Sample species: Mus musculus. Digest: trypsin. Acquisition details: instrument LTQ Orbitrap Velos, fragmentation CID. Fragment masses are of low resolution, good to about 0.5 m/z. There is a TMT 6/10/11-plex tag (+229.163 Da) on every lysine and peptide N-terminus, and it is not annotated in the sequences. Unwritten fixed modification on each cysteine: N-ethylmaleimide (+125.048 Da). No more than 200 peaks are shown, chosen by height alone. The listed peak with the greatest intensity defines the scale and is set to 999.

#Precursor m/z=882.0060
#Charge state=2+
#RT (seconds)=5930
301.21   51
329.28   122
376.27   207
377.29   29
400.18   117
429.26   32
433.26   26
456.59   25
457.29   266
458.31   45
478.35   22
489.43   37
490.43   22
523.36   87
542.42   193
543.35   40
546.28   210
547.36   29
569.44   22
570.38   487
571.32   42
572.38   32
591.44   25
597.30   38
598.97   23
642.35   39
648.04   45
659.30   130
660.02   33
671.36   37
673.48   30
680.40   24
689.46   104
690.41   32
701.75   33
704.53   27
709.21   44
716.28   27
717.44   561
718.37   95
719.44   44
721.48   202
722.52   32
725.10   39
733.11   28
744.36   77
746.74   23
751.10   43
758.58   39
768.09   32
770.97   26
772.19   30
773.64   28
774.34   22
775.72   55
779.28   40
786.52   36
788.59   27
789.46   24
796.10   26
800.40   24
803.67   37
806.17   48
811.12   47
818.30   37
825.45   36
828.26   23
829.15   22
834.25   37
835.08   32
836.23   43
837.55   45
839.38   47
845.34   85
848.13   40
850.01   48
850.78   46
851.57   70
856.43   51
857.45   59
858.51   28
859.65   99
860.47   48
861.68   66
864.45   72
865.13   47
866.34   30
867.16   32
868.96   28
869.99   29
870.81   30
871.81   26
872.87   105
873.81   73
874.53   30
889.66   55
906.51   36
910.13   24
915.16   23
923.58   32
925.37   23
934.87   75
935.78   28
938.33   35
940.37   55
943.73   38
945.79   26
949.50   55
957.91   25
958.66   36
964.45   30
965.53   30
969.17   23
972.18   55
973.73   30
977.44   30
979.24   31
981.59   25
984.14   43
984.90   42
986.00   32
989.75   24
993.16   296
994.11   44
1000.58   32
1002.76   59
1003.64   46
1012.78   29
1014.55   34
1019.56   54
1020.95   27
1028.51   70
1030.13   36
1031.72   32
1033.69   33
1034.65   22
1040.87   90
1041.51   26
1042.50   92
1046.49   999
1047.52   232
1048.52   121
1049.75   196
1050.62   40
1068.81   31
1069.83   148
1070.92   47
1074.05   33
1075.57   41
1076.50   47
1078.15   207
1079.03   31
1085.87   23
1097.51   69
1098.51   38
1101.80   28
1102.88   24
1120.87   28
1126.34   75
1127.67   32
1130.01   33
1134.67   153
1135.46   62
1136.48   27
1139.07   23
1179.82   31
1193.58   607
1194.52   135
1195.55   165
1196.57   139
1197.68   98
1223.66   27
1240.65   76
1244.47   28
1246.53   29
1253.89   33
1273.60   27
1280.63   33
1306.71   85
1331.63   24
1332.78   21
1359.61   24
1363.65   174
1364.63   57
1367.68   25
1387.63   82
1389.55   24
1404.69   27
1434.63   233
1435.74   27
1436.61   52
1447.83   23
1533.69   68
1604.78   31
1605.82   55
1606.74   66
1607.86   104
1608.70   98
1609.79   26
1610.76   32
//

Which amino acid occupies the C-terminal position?
Lysine, i.e. K.

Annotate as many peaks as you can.
376.27 is y1; 523.36 is y2; 721.48 is y4; 949.50 is y5; 1046.49 is y6; 1193.58 is y7; 1306.71 is y8; 1363.65 is y9; 1434.63 is y10; 329.28 is b1; 400.18 is b2; 457.29 is b3; 570.38 is b4; 717.44 is b5; 1042.50 is b7; 1240.65 is b9; 1387.63 is b10; 1028.51 is y6-H2O; 301.21 is a1; 429.26 is a3; 542.42 is a4; 689.46 is a5; 872.87 is parent-H2O++; 377.29 is y1 isotope; 458.31 is b3 isotope; 571.32 is b4 isotope; 718.37 is b5 isotope; 722.52 is y4 isotope; 1047.52 is y6 isotope; 1194.52 is y7 isotope; 1364.63 is y9 isotope; 1435.74 is y10 isotope

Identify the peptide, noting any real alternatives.
VAGIFPCPTFK - 99%

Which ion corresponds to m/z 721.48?
The ion at m/z 721.48 is y4, corresponding to the last 4 residues (PTFK), charge 1+.

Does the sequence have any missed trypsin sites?
There are none.

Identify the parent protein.
Putative lipid scramblase CLPTM1 (Clptm1, Q8VBZ3), residues 448 to 458.

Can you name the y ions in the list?
y1, y2, y4, y5, y6, y7, y8, y9 and y10.